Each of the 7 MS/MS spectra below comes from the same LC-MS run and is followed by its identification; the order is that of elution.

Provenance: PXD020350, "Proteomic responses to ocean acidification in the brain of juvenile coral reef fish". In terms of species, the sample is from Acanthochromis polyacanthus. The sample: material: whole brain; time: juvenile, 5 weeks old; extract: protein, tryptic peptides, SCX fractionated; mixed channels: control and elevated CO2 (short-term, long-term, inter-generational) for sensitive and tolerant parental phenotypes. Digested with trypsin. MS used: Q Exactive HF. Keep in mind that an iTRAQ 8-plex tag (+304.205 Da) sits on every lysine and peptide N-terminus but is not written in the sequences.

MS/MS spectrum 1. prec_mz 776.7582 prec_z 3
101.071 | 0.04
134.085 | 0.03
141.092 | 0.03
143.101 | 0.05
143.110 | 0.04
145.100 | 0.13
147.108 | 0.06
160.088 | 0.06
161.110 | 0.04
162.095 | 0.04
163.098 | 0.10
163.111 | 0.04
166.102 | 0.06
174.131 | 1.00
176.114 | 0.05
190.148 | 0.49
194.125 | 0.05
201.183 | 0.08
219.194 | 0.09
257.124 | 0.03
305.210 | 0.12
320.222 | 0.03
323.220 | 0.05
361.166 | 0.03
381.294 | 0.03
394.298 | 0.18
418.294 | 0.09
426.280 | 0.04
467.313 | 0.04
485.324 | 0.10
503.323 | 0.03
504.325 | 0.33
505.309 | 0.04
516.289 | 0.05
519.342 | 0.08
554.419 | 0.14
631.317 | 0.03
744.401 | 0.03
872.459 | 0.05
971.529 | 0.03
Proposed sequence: ITPTQQQQQVQLDAQAAR (90%)
Molecular formula: C91[13C]7H166N31[15N]O33
Monoisotopic mass: 2327.2500 Da
Precursor error: +1.2 ppm
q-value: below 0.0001
Neutral mass: 2327.253 Da
What each peak is: 305.210 (intact tag), 418.294 (b(1)), 519.342 (b(2)), 516.289 (y(5)), 872.459 (y(8)), 101.071 (immonium Q), 971.529 (y(9)), 631.317 (y(6)), 744.401 (y(7))

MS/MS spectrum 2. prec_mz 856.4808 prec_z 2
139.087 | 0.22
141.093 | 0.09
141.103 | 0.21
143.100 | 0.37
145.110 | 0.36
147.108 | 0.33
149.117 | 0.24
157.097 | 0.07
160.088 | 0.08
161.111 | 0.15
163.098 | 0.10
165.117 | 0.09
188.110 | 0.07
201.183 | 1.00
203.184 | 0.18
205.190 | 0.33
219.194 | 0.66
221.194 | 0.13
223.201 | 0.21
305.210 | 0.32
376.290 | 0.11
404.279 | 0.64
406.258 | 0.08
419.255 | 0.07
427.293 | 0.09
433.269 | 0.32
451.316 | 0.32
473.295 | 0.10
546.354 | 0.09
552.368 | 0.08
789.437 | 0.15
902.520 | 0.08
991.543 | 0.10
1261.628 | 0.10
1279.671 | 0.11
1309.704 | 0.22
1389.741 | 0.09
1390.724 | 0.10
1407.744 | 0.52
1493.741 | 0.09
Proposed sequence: QLQDLTEEK (85%); or QLQDLNDEK at M+1 (5%)
More than one sequence is compatible with the scan.
Molecular formula: C60[13C]14H126N18[15N]2O25
Monoisotopic mass: 1710.9613 Da
Precursor error: -8.3 ppm
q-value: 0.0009
Neutral mass: 1710.947 Da
What each peak is for the leading candidate: 433.269 (b(1)), 451.316 (y(1)), 305.210 (intact tag), 789.437 (b(4)), 546.354 (b(2)), 902.520 (b(5))

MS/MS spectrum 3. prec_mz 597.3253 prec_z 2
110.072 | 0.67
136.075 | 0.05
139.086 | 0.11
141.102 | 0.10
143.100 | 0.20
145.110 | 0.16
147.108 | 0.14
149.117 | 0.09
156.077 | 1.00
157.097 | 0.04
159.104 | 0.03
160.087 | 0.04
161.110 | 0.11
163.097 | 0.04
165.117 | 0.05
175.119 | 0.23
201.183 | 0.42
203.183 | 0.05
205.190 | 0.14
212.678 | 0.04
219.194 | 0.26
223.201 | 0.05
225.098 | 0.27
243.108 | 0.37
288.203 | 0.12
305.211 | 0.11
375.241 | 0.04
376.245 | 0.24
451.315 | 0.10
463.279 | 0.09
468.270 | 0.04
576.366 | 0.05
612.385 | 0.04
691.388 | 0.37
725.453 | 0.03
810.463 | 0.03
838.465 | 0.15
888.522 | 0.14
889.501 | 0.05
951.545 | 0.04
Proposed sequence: ASIDFLSH (99%)
Molecular formula: C47[13C]7H84N13[15N]O16
Monoisotopic mass: 1192.6395 Da
Precursor error: -2.9 ppm
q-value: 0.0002
Neutral mass: 1192.636 Da
What each peak is: 156.077 (y(1)), 110.072 (immonium H), 243.108 (y(2)), 691.388 (b(4)), 225.098 (y(2)-H2O), 376.245 (b(1)), 838.465 (b(5)), 305.211 (intact tag), 463.279 (b(2)), 576.366 (b(3)), 951.545 (b(6)), 810.463 (a(5))

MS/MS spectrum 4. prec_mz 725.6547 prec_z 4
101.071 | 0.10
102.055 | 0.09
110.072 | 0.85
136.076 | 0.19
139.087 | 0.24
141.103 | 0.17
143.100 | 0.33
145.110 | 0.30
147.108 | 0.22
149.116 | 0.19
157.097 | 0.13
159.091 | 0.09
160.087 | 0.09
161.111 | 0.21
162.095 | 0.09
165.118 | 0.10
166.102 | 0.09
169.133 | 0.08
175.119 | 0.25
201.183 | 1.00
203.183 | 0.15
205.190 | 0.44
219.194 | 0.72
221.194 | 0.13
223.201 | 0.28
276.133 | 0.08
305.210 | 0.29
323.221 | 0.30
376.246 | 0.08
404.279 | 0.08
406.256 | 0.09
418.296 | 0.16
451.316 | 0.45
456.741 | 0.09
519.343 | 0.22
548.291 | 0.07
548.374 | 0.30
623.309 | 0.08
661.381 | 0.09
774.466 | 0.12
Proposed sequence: TIPSAFQFLENPTVLDHHPK (90%)
Molecular formula: C120[13C]14H207N33[15N]2O36
Monoisotopic mass: 2898.5853 Da
Precursor error: +1.5 ppm
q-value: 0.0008
Neutral mass: 2898.590 Da
What each peak is: 110.072 (immonium H), 451.316 (y(1)), 548.374 (y(2)), 305.210 (intact tag), 519.343 (b(2)), 774.466 (b(5)), 101.071 (immonium Q), 102.055 (immonium E), 406.256 (b(1))

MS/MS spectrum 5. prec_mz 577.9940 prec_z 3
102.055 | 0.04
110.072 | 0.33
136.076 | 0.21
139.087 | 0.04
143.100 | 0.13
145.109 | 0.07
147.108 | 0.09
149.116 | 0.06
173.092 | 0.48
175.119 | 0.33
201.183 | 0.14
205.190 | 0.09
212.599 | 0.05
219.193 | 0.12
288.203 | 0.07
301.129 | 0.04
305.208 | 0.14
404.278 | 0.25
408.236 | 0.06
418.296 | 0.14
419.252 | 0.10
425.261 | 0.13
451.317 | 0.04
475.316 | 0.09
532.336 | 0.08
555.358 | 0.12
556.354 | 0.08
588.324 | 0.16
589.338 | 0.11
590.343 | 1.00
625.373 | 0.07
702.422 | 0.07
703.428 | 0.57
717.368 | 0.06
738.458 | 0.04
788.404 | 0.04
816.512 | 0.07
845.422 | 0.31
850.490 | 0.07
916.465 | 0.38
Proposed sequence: VADLIAGAEYHLR (99%)
Molecular formula: C71[13C]7H126N21[15N]O22
Monoisotopic mass: 1730.9622 Da
Precursor error: -1.2 ppm
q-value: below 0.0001
Neutral mass: 1730.960 Da
What each peak is: 590.343 (b(3)), 703.428 (b(4)), 916.465 (y(8)), 175.119 (y(1)), 110.072 (immonium H), 845.422 (y(7)), 404.278 (b(1)), 136.076 (immonium Y), 588.324 (y(4)), 425.261 (y(3)), 475.316 (b(2)), 288.203 (y(2)), 816.512 (b(5)), 717.368 (y(5)), 408.236 (y(3)-NH3), 301.129 (int YH), 102.055 (immonium E), 788.404 (y(6))

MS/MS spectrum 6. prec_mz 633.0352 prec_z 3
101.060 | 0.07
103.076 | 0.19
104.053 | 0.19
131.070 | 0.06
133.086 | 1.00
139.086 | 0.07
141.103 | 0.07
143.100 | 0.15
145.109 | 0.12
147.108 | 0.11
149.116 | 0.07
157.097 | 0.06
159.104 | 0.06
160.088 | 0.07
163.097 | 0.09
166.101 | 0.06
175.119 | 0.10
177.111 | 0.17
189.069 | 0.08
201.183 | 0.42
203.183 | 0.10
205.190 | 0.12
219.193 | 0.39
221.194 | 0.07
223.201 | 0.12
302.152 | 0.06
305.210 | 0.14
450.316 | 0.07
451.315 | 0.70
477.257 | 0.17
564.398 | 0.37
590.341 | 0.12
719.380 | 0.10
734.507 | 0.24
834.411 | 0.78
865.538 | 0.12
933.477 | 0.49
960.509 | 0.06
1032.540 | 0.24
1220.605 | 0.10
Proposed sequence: GDLEDVVMGLLK (99%)
Molecular formula: C70[13C]14H145N19[15N]2O25S
Monoisotopic mass: 1896.0852 Da
Precursor error: -0.7 ppm
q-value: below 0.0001
Neutral mass: 1896.084 Da
What each peak is: 834.411 (b(5)), 451.315 (y(1)), 933.477 (b(6)), 564.398 (y(2)), 1032.540 (b(7)), 734.507 (y(4)), 104.053 (immonium M), 477.257 (b(2)), 305.210 (intact tag), 865.538 (y(5)), 590.341 (b(3)), 1220.605 (b(9)), 719.380 (b(4)), 189.069 (int MG), 302.152 (int MGL)

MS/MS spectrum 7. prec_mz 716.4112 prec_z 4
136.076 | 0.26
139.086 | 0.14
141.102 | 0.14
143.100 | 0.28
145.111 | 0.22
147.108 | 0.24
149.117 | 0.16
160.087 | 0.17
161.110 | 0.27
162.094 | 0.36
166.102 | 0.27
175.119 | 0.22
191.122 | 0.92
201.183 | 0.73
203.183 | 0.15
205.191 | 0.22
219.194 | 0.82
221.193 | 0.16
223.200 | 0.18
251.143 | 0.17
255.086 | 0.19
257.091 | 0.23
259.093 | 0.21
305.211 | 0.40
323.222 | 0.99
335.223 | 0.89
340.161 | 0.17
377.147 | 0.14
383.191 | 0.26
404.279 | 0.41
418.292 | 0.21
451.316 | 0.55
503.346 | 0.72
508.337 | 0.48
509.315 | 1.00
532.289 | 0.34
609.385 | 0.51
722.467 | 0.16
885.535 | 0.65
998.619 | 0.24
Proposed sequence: VVPVADIITPNQFEAELLTGK (90%)
Molecular formula: C117[13C]14H216N30[15N]2O38
Monoisotopic mass: 2861.6364 Da
Precursor error: -7.2 ppm
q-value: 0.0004
Neutral mass: 2861.616 Da
What each peak is: 509.315 (y(7)-H2O(2+)), 503.346 (b(2)), 885.535 (b(6)), 451.316 (y(1)), 609.385 (y(3)), 508.337 (y(2)), 404.279 (b(1)), 305.211 (intact tag), 383.191 (int PVAD), 998.619 (b(7)), 340.161 (int PNQ), 722.467 (y(4))